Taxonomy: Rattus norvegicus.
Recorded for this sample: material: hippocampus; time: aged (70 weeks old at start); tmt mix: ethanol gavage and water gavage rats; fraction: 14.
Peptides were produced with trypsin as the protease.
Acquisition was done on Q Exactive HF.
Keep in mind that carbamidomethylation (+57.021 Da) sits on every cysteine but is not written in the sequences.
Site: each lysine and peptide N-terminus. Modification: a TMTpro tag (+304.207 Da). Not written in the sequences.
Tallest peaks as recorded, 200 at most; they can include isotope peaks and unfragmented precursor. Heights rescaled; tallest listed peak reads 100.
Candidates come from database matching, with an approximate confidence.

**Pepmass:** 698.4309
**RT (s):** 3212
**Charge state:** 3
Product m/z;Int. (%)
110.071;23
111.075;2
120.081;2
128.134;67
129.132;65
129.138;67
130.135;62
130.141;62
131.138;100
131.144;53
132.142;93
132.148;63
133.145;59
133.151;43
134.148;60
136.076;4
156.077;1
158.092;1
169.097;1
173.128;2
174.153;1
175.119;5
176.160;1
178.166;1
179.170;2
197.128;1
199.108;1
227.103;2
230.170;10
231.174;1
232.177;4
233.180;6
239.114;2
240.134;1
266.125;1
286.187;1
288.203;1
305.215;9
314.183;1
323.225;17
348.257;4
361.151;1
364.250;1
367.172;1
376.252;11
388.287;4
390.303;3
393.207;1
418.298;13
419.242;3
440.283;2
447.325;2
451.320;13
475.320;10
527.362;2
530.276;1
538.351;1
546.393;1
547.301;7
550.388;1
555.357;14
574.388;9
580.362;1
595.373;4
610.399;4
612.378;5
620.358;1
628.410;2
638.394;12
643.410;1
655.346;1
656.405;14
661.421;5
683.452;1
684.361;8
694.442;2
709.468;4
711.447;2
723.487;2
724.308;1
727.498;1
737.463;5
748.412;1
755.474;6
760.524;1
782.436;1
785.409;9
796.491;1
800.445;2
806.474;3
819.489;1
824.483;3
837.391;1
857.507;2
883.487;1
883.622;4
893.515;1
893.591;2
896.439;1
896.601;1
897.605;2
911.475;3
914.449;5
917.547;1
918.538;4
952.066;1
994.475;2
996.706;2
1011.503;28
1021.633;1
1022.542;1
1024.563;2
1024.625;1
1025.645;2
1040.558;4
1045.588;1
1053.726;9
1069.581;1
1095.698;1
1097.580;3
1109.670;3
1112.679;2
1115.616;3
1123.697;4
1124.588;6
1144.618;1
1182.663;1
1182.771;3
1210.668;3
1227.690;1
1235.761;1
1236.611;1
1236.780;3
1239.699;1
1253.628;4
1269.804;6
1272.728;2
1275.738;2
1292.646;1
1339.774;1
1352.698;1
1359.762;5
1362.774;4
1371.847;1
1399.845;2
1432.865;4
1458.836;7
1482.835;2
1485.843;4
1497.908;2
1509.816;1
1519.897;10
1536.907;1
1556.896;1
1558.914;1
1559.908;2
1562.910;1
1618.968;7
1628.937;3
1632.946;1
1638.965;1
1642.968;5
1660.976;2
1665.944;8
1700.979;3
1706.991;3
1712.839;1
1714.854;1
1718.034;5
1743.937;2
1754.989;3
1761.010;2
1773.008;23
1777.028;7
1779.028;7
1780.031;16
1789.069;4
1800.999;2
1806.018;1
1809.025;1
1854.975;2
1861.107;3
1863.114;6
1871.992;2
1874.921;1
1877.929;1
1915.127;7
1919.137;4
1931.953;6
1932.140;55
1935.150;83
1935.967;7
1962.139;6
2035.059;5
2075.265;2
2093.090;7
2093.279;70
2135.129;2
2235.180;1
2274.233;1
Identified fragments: 451.32 y1, 883.62 y2, 996.71 y3, 1053.73 y4, 527.36 y4++, 1182.77 y5, 1269.80 y6, 1432.87 y7, 1519.90 y8, 1618.97 y9, 1718.03 y10, 376.25 b1, 475.32 b2, 574.39 b3, 661.42 b4, 824.48 b5, 1040.56 b7, 1097.58 b8, 1210.67 b9, 1642.97 b10, 643.41 b4-H2O, 806.47 b5-H2O, 1022.54 b7-H2O, 348.26 a1, 447.33 a2, 546.39 a3, 796.49 a5, 1069.58 a8, 1182.66 a9, 2093.28 p, 136.08 imm(Y), 305.22 cleaved tag, 128.13 reporter, 129.13 reporter, 129.14 reporter, 130.14 reporter, 130.14 reporter, 131.14 reporter, 131.14 reporter, 132.14 reporter, 132.15 reporter, 133.15 reporter, 133.15 reporter, 134.15 reporter
Peptide: AVVSYSEGLKK, probability 99%
Chemical formula: C77[13C]21H164N16[15N]6O26; Calculated mass: 2092.2714 Da; Mass error: -0.2 ppm; Explained intensity: 61%; Bond coverage: 10 of 10; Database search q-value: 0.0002; Order not fixed by the main ion series: none